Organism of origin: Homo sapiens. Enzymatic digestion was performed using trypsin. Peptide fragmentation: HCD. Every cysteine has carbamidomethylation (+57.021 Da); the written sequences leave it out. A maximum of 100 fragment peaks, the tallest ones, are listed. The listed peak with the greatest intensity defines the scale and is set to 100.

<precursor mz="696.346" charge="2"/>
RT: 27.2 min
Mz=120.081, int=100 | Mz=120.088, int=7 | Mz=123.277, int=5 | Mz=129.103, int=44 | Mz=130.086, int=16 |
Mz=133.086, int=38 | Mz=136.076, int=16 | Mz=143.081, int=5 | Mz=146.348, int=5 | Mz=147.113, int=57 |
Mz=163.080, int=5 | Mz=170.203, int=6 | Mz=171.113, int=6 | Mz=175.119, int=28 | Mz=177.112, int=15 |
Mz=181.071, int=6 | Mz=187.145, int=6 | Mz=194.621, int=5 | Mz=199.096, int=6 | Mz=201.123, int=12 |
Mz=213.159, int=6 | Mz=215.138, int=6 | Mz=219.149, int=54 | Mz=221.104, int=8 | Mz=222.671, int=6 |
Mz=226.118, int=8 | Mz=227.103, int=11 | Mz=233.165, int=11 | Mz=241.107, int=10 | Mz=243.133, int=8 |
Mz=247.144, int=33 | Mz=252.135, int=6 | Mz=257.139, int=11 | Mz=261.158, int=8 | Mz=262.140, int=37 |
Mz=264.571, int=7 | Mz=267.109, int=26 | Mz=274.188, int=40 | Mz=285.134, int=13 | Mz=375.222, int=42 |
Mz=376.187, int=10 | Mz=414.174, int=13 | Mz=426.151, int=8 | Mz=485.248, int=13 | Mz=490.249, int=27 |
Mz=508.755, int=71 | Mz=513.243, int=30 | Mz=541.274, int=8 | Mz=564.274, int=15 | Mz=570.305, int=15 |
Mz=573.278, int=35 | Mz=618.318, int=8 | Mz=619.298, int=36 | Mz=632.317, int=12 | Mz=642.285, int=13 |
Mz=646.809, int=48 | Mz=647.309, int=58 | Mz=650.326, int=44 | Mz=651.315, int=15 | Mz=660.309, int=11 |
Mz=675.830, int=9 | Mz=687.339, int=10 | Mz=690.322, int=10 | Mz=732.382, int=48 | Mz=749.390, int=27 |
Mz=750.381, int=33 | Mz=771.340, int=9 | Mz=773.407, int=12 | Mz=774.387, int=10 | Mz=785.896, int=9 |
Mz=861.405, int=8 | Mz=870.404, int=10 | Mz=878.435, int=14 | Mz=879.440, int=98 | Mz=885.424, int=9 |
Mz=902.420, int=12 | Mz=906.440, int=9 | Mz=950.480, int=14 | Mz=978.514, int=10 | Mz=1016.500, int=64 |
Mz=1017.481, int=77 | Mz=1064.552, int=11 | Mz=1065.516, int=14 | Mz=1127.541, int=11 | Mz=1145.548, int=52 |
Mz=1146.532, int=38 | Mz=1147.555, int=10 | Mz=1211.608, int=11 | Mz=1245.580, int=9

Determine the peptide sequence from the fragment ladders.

For the precursor at m/z 696.346 in charge state 2+, the neutral mass is 1390.677 Da.

y ions: C-terminus first, starting mass water plus a proton (19.018):
y1 147.113: +128.095 = K
y2 262.140: +115.027 = D
y3 375.222: +113.082 = L/I
y4 490.249: +115.027 = possibly D
y5 619.298: +129.049 = E
y6 732.382: +113.084 = L/I
y7 879.440: +147.058 = F
y8 1016.500: +137.060 = H
y9 1145.548: +129.048 = E
Between the last y ion and the whole peptide (MH+): 246.14 = a gap consistent with F + V

b series read N-terminus first; origin at a proton (1.007):
b2 247.144: +246.137 = a gap consistent with F + V
b3 376.187: +129.043 = E
b4 513.243: +137.056 = H
b5 660.309: +147.066 = F
b6 773.407: +113.098 = L/I
b8 1017.481: +244.074 = a gap consistent with D + E, or M(+15.99) + P
b10 1245.580: +228.099 = a gap consistent with D + L/I, or E + V, or M + P, or N + N
Delta (MH+ - H2O - last b): 128.09 = K

These steps get as far as <gap 246.137>EHFLE<gap 115.027>LDK, leaving the gaps open. L = Leu or Ile.

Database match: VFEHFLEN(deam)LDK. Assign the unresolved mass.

- VF: calculated 246.137, observed 246.137
- N(deam): calculated 115.027, observed 115.027
The whole peptide comes to 1390.677 Da, against 1390.677 measured.

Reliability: 99%
Assigned peaks:
- 147.113: y1
- 262.140: y2
- 375.222: y3
- 490.249: y4
- 619.298: y5
- 732.382: y6
- 879.440: y7
- 1016.500: y8
- 508.755: y8++
- 1145.548: y9
- 573.278: y9++
- 646.809: y10++
- 247.144: b2
- 376.187: b3
- 513.243: b4
- 660.309: b5
- 773.407: b6
- 1017.481: b8
- 1245.580: b10
- 129.103: y1-H2O
- 130.086: y1-NH3
- 1127.541: y9-H2O
- 564.274: y9-H2O++
- 219.149: a2
- 485.248: a4
- 632.317: a5
- 687.339: precursor-H2O++
- 215.138: int LE-CO
- 233.165: int FL-CO
- 243.133: int LE
- 257.139: int HF-CO
- 261.158: int FL
- 267.109: int EH
- 285.134: int HF
- 414.174: int FEH
- 120.081: F immonium
- 647.309: y10++ iso1